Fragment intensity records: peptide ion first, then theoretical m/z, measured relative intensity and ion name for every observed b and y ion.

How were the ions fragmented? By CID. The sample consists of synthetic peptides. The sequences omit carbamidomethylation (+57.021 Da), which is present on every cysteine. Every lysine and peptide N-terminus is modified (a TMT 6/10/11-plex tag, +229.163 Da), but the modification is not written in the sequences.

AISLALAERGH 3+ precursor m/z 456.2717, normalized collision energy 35
    156.077   5 (y_1)
    185.103   6 (y_3^2)
    213.098   3 (y_2)
    249.625   1 (y_4^2)
    285.143   17 (y_5^2)
    341.685   57 (y_6^2)
    369.199   8 (y_3)
    377.204   24 (y_7^2)
    414.291   5 (b_2)
    433.746   3 (y_8^2)
    498.242   45 (y_4)
    501.323   15 (b_3)
    569.279   94 (y_5)
    577.858   14 (b_9^2)
    606.369   49 (b_10^2)
    614.407   56 (b_4)
    682.363   36 (y_6)
    685.445   100 (b_5)
    753.400   8 (y_7)
    798.529   9 (b_6)
    998.608   2 (b_8)

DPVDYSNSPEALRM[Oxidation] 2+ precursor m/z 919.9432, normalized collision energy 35
    345.197   43 (b_1)
    442.250   7 (b_2)
    656.345   100 (b_4)
    732.371   7 (y_6)
    819.403   7 (y_7)
    837.420   21 (b_13^2)
    1020.478   14 (y_9)
    1107.516   7 (b_8)
    1183.541   57 (y_10)
    1333.611   14 (b_10)
    1494.689   36 (y_13)

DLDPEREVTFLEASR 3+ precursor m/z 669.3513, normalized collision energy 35
    333.188   2 (y_3)
    345.197   1 (b_1)
    462.231   1 (y_4)
    478.256   1 (b_6^2)
    573.308   86 (b_3)
    575.315   6 (y_5)
    604.325   5 (y_10^2)
    716.370   1 (b_10^2)
    717.373   100 (y_12^2)
    772.912   1 (b_11^2)
    823.431   2 (y_7)
    831.428   3 (y_14^2)
    837.433   6 (b_12^2)
    872.951   2 (b_13^2)
    916.467   2 (b_14^2)
    1051.542   1 (y_9)

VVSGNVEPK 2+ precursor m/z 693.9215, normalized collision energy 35
    329.239   21 (b_1)
    376.276   11 (y_1)
    428.307   17 (b_2)
    473.328   100 (y_2)
    515.339   9 (b_3)
    572.361   17 (b_4)
    602.371   17 (y_3)
    686.403   31 (b_5)
    701.440   3 (y_4)
    785.472   16 (b_6)
    815.482   9 (y_5)
    872.504   10 (y_6)
    914.514   69 (b_7)
    959.536   20 (y_7)
    1011.567   2 (b_8)
    1058.604   25 (y_8)

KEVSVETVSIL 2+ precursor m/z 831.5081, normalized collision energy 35
    501.323   8 (b_5^2)
    565.845   35 (b_6^2)
    587.428   3 (b_1)
    616.369   76 (b_7^2)
    665.903   65 (b_8^2)
    709.419   100 (b_9^2)
    716.471   5 (b_2)
    765.961   46 (b_10^2)
    815.539   5 (b_3)
    1001.640   8 (b_5)
    1130.682   8 (b_6)
    1231.730   5 (b_7)
    1330.798   5 (b_8)

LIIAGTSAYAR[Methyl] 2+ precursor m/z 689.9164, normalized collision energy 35
    260.172   1 (y_2)
    343.254   51 (b_1)
    423.235   2 (y_3)
    456.338   62 (b_2)
    494.272   2 (y_4)
    569.422   48 (b_3)
    581.304   6 (y_5)
    640.460   39 (b_4)
    682.352   4 (y_6)
    697.481   7 (b_5)
    739.373   51 (y_7)
    798.529   9 (b_6)
    810.410   68 (y_8)
    885.561   6 (b_7)
    923.495   100 (y_9)
    956.598   17 (b_8)
    1036.579   95 (y_10)
    1119.661   18 (b_9)
    1190.698   19 (b_10)

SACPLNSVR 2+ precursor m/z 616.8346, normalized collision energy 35
    175.119   7 (y_1)
    274.187   8 (y_2)
    317.202   23 (b_1)
    343.203   3 (y_6^2)
    361.219   9 (y_3)
    388.239   26 (b_2)
    423.219   2 (y_7^2)
    458.737   19 (y_8^2)
    475.262   9 (y_4)
    548.270   100 (b_3)
    588.346   3 (y_5)
    645.323   4 (b_4)
    685.399   58 (y_6)
    758.407   51 (b_5)
    845.430   39 (y_7)
    872.450   37 (b_6)
    916.467   42 (y_8)
    959.482   33 (b_7)
    1058.550   39 (b_8)

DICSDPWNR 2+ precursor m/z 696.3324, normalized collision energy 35
    345.197   3 (b_1)
    458.281   2 (b_2)
    572.294   100 (y_4)
    618.312   1 (b_3)
    687.321   4 (y_5)
    820.371   94 (b_5)
    934.384   1 (y_7)
    1047.468   2 (y_8)
    1217.546   1 (b_8)